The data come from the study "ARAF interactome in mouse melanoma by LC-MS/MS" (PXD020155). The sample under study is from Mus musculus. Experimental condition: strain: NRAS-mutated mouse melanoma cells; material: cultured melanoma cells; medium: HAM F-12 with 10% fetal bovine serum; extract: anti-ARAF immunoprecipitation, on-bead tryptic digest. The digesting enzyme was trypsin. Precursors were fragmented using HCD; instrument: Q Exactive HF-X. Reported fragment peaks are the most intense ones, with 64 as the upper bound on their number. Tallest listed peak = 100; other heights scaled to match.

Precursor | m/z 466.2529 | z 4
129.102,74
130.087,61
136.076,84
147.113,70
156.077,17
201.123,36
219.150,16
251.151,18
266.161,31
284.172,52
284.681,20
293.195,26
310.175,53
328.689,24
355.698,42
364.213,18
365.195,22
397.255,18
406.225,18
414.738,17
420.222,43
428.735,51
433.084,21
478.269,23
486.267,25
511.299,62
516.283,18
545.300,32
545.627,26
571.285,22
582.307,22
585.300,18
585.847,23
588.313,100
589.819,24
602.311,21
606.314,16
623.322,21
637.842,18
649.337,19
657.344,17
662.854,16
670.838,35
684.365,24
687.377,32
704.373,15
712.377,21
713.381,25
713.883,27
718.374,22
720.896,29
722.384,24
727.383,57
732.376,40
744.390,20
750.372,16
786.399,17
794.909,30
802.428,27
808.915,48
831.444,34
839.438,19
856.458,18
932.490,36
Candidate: VEDRAIFVTDRHLYK
Confidence: 0.99
Could also be: none
Calculated mass: 1860.9846 Da
Bonds covered: 9 of 14
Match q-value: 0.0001
Stretches of unproven order: D3-A5, D10-L13
Identified fragments:
- y1-H2O, 129.102
- y1-NH3, 130.087
- imm. Y, 136.076
- y1, 147.113
- a2, 201.123
- y2, 310.175
- b9²⁺, 516.283
- y13³⁺, 545.300
- b5, 571.285
- y14³⁺, 588.313
- y9²⁺, 589.819
- y10-NH3²⁺, 637.842
- b6, 684.365
- b7, 831.444
- y7, 932.490